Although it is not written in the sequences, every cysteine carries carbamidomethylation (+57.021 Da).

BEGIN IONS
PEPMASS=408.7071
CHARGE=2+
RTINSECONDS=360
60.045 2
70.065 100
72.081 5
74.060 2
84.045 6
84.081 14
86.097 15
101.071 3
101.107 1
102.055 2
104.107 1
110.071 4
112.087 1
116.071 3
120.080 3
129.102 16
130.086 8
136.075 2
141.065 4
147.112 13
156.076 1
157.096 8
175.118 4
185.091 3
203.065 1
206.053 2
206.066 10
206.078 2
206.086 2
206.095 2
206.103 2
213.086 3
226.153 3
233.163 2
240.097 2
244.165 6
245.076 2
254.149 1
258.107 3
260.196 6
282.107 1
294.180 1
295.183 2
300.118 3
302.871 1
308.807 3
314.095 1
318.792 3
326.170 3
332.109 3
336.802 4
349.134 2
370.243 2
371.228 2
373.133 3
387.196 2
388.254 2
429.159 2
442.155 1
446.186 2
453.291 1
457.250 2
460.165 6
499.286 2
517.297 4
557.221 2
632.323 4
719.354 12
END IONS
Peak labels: 147.112 y1 +K | 260.196 y2 +L | 632.323 y5 +EEN | 719.354 y6 +S | 185.091 b2 +[+26.0157]-AS | 557.221 b5 +EEN | 129.102 y1-H2O | 130.086 y1-NH3 | 70.065 a1 | 157.096 a2 | 373.133 EEN internal | 460.165 SEEN internal | 60.045 Imm-S | 84.045 Imm-E-H2O | 84.081 Imm-K-NH3 | 86.097 Imm-L/I | 101.107 Imm-K | 102.055 Imm-E
Sequences that fit:
1. [+26.0157]-ASEENLK: 0.85
Theoretical neutral mass: 815.4025 Da; Share of listed intensity explained: 63%

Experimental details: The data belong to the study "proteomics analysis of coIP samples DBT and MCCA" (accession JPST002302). The sample was sourced from Mus musculus. Conditions of this sample: genotype: wild type; treatment: anti-MCCA antibody pull-down. Digestion was done with trypsin. How were the spectra acquired? On Q Exactive, using HCD.